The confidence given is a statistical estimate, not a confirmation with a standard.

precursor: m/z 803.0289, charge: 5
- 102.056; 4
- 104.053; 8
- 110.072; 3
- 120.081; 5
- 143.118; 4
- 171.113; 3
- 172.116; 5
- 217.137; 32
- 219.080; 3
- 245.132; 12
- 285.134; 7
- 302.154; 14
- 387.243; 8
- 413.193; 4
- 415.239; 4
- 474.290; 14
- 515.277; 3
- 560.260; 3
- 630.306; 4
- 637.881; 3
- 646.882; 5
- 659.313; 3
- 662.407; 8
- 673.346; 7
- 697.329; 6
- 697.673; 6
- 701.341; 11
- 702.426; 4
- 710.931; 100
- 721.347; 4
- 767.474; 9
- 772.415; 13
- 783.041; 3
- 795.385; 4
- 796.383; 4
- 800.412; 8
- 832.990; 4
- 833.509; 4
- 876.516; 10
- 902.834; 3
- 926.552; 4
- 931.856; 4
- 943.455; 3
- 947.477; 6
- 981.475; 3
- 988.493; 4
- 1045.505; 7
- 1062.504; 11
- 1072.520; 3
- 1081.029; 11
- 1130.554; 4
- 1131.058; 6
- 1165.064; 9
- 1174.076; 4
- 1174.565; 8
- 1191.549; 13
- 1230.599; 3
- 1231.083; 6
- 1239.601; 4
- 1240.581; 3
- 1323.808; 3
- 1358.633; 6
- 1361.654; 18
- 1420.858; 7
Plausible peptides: {"FHQFLVSETESGNISRQEAVSMIPPLLLNVRPHHK": "90%"}
PTMs: none
Chemical formula: C179H284N52O51S
Calculated mass: 4010.0949 Da
Precursor mass error: +3.3 ppm
Matched intensity: 69%
Protein: RNA cytosine C(5)-methyltransferase NSUN2 (NSUN2, Q08J23)
Species: Homo sapiens
Precursor neutral mass: 4010.108 Da
Residues whose order the peaks leave open: F1-H2, S7-E8, T9-E10, G12-I14, S15-E18, P25-K35
Marked peaks: 102.056 (Imm-E) | 104.053 (Imm-M) | 110.072 (Imm-H) | 120.081 (Imm-F) | 143.118 (AV-CO internal) | 171.113 (AV internal) | 217.137 (MI-CO internal) | 219.080 (SM internal) | 245.132 (MI internal) | 285.134 (b2) | 413.193 (b3) | 474.290 (y12+++) | 560.260 (b4) | 662.407 (y11++) | 673.346 (b5) | 697.329 (b18+++) | 702.426 (y12-NH3++) | 710.931 (y12++) | 767.474 (y13++) | 772.415 (b6) | 783.041 (b21+++) | 795.385 (b14++) | 832.990 (y14++) | 876.516 (y15++) | 902.834 (y24+++) | 931.856 (y25+++) | 988.493 (b8) | 1045.505 (b18++) | 1072.520 (b9-NH3) | 1081.029 (b19++) | 1130.554 (b20++) | 1131.058 (b20++ iso1) | 1165.064 (b21-H2O++) | 1174.076 (b21++) | 1230.599 (b22-H2O++) | 1231.083 (b22-NH3++) | 1239.601 (b22++) | 1323.808 (y11) | 1420.858 (y12)

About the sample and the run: The sample is from Homo sapiens. Experimental condition: extract: whole proteome; method: triplex SILAC (light/medium/heavy), basic reversed-phase fractionation, Q Exactive; silac mix: light DMSO, medium lenalidomide 1 uM, heavy lenalidomide 10 uM; fraction: 11. Proteolysis was carried out with trypsin. Dissociation method: HCD.